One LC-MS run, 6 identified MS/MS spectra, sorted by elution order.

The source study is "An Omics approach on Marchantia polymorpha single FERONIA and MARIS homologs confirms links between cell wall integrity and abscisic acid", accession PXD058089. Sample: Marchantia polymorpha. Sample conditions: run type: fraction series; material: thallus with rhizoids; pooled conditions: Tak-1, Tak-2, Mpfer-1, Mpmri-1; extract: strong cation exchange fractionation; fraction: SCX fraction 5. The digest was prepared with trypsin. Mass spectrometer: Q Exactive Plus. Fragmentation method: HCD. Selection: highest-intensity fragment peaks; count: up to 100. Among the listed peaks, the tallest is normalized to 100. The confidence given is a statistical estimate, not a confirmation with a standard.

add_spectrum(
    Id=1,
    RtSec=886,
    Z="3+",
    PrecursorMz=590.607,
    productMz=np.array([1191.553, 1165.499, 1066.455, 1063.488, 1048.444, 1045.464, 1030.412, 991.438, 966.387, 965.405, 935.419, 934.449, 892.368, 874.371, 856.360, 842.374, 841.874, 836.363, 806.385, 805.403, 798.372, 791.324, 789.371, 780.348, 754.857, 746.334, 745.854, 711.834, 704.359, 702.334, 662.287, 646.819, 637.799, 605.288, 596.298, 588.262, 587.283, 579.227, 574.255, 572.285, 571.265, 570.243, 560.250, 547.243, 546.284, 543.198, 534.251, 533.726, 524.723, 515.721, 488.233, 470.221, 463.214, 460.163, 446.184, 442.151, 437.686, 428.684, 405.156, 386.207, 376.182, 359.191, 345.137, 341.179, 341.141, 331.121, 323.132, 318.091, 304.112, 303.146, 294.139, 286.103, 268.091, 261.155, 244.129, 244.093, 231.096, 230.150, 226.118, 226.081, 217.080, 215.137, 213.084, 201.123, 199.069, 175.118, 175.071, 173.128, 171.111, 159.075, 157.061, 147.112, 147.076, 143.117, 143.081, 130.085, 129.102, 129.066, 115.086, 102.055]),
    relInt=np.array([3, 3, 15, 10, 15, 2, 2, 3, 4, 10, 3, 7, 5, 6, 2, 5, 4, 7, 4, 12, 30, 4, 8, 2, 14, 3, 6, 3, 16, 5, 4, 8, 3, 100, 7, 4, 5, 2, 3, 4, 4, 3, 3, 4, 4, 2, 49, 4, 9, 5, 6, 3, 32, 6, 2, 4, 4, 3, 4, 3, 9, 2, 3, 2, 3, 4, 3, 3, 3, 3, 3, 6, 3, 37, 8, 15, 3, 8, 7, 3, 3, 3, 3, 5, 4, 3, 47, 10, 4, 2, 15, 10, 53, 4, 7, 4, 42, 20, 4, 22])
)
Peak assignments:
147.112,y1+ +K
261.155,y2+ +N
376.182,y3+ +D
463.214,y4+ +S
534.251,y5+ +A
605.288,y6+ +A
303.146,y6++
704.359,y7+ +V
805.403,y8+ +T
934.449,y9+ +E
1063.488,y10+ +E
596.298,y11++ +K
646.819,y12++ +T
754.857,y14++ +SE
798.372,y15++ +S
175.071,b2+ +SS
579.227,b6+
836.363,b8+ +KE
965.405,b9+ +E
1066.455,b10+ +T
533.726,b10++
129.102,y1-H2O+
130.085,y1-NH3+
244.129,y2-NH3+
446.184,y4-NH3+
587.283,y6-H2O+
588.262,y6-NH3+
294.139,y6-H2O++
702.334,y13-H2O++
745.854,y14-H2O++
789.371,y15-H2O++
157.061,b2-H2O+
244.093,b3-H2O+
331.121,b4-H2O+
460.163,b5-H2O+
1048.444,b10-H2O+
524.723,b10-H2O++
574.255,b11-H2O++
147.076,a2+
115.086,internal AA-CO
143.081,internal AA
143.117,internal VA-CO
159.075,internal AS
171.111,internal VA
173.128,internal TV-CO
199.069,internal SE-H2O
201.123,internal TV
217.080,internal SE
230.150,internal TK
231.096,internal ET
286.103,internal SSE-H2O
304.112,internal SSE
341.179,internal ETK-H2O
345.137,internal AASD
359.191,internal ETK
488.233,internal ETKE
102.055,imm(E)
Peptide: SSSSETKEETVAASDNK
Probability correct: 99%
Mods: none
Calculated mass: 1768.7963 Da
Cleavages seen: 14 of 16

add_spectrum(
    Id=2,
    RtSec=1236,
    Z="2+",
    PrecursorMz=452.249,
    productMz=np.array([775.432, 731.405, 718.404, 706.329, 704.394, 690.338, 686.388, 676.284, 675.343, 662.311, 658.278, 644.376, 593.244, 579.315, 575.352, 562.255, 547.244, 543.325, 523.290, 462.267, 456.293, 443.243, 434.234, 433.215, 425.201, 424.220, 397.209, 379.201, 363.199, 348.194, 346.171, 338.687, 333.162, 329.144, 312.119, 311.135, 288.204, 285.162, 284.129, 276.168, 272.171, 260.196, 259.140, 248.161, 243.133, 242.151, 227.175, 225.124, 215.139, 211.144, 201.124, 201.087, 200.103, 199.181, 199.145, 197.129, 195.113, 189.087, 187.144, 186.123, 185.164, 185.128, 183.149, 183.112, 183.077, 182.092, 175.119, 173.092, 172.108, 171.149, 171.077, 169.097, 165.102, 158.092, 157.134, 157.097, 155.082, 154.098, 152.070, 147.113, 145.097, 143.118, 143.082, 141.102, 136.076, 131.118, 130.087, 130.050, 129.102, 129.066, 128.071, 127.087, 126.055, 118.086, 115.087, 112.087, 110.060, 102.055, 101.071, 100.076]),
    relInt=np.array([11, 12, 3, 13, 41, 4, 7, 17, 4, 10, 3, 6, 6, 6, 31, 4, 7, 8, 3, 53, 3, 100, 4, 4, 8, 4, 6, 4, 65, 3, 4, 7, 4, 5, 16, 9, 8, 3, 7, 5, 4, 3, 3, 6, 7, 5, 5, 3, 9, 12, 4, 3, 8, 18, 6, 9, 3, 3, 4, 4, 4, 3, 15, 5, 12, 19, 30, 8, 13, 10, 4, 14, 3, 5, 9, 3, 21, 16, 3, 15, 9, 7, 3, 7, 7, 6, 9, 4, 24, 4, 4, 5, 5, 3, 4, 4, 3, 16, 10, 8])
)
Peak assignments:
175.119,y1+ +R
276.168,y2+ +T
363.199,y3+ +S
462.267,y4+ +V
575.352,y5+ +L
704.394,y6+ +E
775.432,y7+ +A
200.103,b2+ +QA
329.144,b3+ +E
158.092,y1-NH3+
259.140,y2-NH3+
346.171,y3-NH3+
686.388,y6-H2O+
182.092,b2-H2O+
183.077,b2-NH3+
311.135,b3-H2O+
312.119,b3-NH3+
424.220,b4-H2O+
425.201,b4-NH3+
523.290,b5-H2O+
101.071,a1+
172.108,a2+
443.243,parent-H2O++
171.077,internal ST-H2O
173.092,internal AE-CO
189.087,internal ST
201.087,internal AE
215.139,internal EL-CO
225.124,internal EL-H2O
243.133,internal EL
102.055,imm(E)
112.087,imm(R-NH3)
Peptide: QAELVSTR
Probability correct: 99%
Mods: none
Calculated mass: 902.4821 Da
Cleavages seen: 7 of 7

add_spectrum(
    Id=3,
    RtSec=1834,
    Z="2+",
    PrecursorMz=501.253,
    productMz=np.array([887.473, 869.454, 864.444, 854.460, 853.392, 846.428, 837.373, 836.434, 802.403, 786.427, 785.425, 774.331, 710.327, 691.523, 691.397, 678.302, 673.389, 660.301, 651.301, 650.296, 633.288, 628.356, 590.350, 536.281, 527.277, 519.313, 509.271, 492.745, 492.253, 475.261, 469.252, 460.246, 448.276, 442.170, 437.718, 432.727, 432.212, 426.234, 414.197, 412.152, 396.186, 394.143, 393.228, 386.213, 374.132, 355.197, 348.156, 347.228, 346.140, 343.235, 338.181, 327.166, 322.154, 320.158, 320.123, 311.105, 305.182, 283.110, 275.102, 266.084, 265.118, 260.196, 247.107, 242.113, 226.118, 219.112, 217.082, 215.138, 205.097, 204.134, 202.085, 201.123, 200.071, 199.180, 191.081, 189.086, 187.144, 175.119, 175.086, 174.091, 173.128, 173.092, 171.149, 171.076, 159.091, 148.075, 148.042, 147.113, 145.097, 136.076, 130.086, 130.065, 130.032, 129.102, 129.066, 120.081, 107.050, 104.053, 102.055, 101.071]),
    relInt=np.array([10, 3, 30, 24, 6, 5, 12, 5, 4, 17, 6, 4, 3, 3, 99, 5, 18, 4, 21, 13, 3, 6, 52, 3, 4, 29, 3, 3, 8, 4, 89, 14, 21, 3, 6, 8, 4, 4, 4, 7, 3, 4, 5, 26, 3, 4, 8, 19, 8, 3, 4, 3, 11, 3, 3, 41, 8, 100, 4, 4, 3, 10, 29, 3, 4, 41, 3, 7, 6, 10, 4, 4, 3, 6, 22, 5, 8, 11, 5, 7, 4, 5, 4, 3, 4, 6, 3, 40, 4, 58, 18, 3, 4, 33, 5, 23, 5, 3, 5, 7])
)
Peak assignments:
147.113,y1+ +K
260.196,y2+ +L
347.228,y3+ +S
448.276,y4+ +T
519.313,y5+ +A
590.350,y6+ +A
691.397,y7+ +T
854.460,y8+ +Y
311.105,b2+ +M[Oxidation]Y
412.152,b3+ +T
129.102,y1-H2O+
130.086,y1-NH3+
673.389,y7-H2O+
247.107,b2-CH4SO+
348.156,b3-CH4SO+
394.143,b3-H2O+
837.373,b8-H2O+
283.110,a2+
469.252,parent-CH4SO++
145.097,internal TA-CO
171.076,internal TS-H2O
173.092,internal TA
173.128,internal SL-CO
189.086,internal TS
201.123,internal SL
265.118,internal YT
104.053,imm(M)
136.076,imm(Y)
Peptide: M[Oxidation]YTAATSLK
Probability correct: 99%
Mods: oxidation on M1
Calculated mass: 1000.4899 Da
Cleavages seen: 8 of 8

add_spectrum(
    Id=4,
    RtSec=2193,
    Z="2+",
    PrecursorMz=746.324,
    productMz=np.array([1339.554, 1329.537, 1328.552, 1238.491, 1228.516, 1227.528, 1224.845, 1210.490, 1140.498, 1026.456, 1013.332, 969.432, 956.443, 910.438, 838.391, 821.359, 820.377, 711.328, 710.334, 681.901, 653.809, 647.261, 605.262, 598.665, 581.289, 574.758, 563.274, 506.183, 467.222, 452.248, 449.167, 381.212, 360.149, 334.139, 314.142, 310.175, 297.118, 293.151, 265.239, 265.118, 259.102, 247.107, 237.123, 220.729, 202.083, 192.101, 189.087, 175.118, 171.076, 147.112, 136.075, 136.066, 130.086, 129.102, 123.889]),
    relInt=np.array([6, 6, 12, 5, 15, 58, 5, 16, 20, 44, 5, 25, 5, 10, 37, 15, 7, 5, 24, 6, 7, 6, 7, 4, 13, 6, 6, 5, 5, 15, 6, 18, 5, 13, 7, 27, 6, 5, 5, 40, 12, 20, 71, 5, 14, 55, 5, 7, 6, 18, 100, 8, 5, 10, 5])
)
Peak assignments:
147.112,y1+ +K
310.175,y2+ +Y
381.212,y3+ +A
452.248,y4+ +A
581.289,y5+ +E
710.334,y6+ +E
838.391,y7+ +Q
969.432,y8+ +M
1026.456,y9+ +G
1140.498,y10+ +N
1227.528,y11+ +S
265.118,b2+ +YT
129.102,y1-H2O+
130.086,y1-NH3+
293.151,y2-NH3+
820.377,y7-H2O+
821.359,y7-NH3+
1210.490,y11-NH3+
605.262,y11-H2O++
247.107,b2-H2O+
334.139,b3-H2O+
449.167,b4-NH3+
506.183,b5-NH3+
237.123,a2+
171.076,internal TS-H2O
189.087,internal TS
202.083,internal SN
259.102,internal SNG
360.149,internal TSNG
136.075,imm(Y)
Peptide: YTSNGMQEEAAYK
Probability correct: 99%
Mods: none
Calculated mass: 1490.6348 Da
Cleavages seen: 11 of 12

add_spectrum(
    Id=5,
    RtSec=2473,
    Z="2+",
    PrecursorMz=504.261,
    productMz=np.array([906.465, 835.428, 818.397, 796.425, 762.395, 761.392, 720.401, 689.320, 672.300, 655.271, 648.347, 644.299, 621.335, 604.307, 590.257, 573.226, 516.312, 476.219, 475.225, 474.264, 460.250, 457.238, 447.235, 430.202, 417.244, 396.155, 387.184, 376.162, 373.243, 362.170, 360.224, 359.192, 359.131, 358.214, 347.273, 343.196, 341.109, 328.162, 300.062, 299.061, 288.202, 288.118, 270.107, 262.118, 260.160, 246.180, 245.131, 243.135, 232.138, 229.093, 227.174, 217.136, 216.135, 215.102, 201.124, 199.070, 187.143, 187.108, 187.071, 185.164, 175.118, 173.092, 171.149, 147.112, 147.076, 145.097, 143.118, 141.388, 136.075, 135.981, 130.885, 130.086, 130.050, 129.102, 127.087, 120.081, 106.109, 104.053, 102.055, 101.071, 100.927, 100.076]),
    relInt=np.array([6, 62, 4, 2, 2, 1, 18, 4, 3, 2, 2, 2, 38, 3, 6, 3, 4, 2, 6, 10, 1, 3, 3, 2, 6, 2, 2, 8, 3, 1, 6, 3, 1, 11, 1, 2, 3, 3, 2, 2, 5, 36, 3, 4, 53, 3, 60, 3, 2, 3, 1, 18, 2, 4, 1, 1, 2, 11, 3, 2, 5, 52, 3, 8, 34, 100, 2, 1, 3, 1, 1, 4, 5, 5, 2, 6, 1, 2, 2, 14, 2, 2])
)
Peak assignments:
147.112,y1+ +K
246.180,y2+ +V
360.224,y3+ +N
474.264,y4+ +N
621.335,y5+ +F
720.401,y6+ +V
835.428,y7+ +D
906.465,y8+ +A
173.092,b2+ +TA
288.118,b3+ +D
387.184,b4+ +V
129.102,y1-H2O+
130.086,y1-NH3+
343.196,y3-NH3+
457.238,y4-NH3+
604.307,y5-NH3+
818.397,y7-NH3+
270.107,b3-H2O+
145.097,a2+
359.192,a4+
187.071,internal AD
187.108,internal DV-CO
215.102,internal DV
229.093,internal NN
262.118,internal FN
328.162,internal NNV
362.170,internal DVF
376.162,internal FNN
475.225,internal VFNN
120.081,imm(F)
Peptide: TADVFNNVK
Probability correct: 99%
Mods: none
Calculated mass: 1006.5084 Da
Cleavages seen: 8 of 8

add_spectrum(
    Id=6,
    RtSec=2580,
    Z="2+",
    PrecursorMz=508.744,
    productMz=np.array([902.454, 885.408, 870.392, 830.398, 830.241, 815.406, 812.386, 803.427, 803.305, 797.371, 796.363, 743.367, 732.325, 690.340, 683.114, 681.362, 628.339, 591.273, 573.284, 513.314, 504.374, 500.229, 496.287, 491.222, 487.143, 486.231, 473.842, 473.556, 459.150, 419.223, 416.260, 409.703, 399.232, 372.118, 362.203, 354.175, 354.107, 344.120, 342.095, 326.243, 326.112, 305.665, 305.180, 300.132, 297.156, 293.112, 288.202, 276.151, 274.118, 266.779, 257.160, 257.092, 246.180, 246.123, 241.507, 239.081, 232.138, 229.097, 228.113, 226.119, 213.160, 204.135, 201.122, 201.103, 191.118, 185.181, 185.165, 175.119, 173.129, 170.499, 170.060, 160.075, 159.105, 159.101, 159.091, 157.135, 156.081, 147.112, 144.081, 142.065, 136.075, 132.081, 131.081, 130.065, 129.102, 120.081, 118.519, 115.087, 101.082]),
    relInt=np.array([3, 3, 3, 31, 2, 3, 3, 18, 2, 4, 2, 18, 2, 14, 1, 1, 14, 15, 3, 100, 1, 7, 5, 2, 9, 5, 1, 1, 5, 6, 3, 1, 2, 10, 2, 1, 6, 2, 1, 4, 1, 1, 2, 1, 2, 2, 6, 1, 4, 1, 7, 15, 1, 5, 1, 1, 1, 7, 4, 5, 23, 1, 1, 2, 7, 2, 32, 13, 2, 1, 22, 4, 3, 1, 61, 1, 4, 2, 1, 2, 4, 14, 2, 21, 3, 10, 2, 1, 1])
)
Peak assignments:
175.119,y1+ +R
288.202,y2+ +L
416.260,y3+ +Q
513.314,y4+ +P
257.160,y4++
628.339,y5+ +D
743.367,y6+ +D
830.398,y7+ +S
274.118,b2+ +WS
399.232,y3-NH3+
496.287,y4-NH3+
305.665,y5-H2O++
812.386,y7-H2O+
246.123,a2+
500.229,parent-NH3++
226.119,internal PQ
159.091,imm(W)
Peptide: WSDDPQLR
Probability correct: 99%
Mods: none
Calculated mass: 1015.4723 Da
Cleavages seen: 7 of 7